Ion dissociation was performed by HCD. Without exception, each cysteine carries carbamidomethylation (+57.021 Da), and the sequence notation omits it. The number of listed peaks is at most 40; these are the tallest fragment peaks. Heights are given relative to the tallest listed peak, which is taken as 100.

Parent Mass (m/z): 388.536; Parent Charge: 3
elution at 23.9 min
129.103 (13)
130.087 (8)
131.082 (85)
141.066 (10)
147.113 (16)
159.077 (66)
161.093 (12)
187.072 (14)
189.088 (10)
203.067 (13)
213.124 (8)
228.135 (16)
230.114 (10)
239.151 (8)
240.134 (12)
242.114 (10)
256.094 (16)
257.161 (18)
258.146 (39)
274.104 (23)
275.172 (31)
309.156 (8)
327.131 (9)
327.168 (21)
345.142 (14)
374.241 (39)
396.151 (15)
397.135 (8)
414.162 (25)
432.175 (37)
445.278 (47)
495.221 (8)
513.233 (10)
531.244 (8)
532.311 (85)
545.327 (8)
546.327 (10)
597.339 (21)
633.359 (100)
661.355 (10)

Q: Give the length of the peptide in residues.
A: It has 12 residues.

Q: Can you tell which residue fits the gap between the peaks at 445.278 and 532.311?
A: Gap of 87.033 observed, consistent with residue mass 87.032 for serine (S).

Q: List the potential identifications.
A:
1. SAADSVTSAVQK [very strong]

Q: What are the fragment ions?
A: 129.10 (y1-H2O); 130.09 (y1-NH3); 131.08 (a2); 141.07 (b2-H2O); 147.11 (y1); 159.08 (b2); 161.09 (int. TS-CO); 187.07 (int. AD); 189.09 (int. TS); 203.07 (int. DS); 228.14 (int. VQ); 230.11 (b3); 256.09 (int. ADS-H2O); 257.16 (y2-H2O); 258.15 (y2-NH3); 274.10 (int. ADS); 275.17 (y2); 327.13 (b4-H2O); 345.14 (b4); 374.24 (y3); 414.16 (b5-H2O); 432.18 (b5); 445.28 (y4); 513.23 (b6-H2O); 531.24 (b6); 532.31 (y5); 633.36 (y6)

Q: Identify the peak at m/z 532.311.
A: You are looking at y5 at m/z 532.311, which corresponds to the last 5 residues (SAVQK), charge 1+.

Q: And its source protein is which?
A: Syntaxin-binding protein 6 (STXBP6, Q8NFX7), residues 157 to 168.